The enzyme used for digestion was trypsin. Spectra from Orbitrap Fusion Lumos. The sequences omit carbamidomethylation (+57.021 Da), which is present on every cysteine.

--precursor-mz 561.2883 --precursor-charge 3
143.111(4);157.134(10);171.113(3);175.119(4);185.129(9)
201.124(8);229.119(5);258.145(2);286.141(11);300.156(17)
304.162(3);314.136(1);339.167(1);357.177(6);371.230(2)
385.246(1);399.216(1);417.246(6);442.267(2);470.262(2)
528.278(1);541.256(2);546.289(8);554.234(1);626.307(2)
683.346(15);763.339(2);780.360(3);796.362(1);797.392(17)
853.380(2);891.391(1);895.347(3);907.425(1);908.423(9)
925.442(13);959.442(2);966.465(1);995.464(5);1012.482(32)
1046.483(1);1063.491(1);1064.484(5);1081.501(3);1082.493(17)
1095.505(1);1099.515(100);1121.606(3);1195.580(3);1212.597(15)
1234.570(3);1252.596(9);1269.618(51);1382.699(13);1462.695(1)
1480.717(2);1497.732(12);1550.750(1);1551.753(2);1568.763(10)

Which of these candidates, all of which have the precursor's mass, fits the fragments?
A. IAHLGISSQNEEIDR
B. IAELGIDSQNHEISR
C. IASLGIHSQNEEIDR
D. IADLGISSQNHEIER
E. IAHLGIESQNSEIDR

Select D (IADLGISSQNHEIER). Count of matched b and y ions: 4 for A, 4 for B, 6 for C, 17 for D and 4 for E.

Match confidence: 99%
Ions assigned:
175.119 → y1
304.162 → y2
417.246 → y3
546.289 → y4
683.346 → y5
797.392 → y6
925.442 → y7
1012.482 → y8
1099.515 → y9
1212.597 → y10
1269.618 → y11
1382.699 → y12
1497.732 → y13
1568.763 → y14
185.129 → b2
300.156 → b3
470.262 → b5
528.278 → y4-H2O
780.360 → y6-NH3
908.423 → y7-NH3
995.464 → y8-NH3
1081.501 → y9-H2O
1082.493 → y9-NH3
541.256 → y9-H2O²⁺
1195.580 → y10-NH3
1252.596 → y11-NH3
626.307 → y11-H2O²⁺
1480.717 → y13-NH3
1550.750 → y14-H2O
1551.753 → y14-NH3
157.134 → a2
442.267 → a5
171.113 → LG internal
201.124 → IS internal
229.119 → DL internal
258.145 → GIS internal
286.141 → DLG internal
357.177 → ADLG internal
371.230 → LGIS internal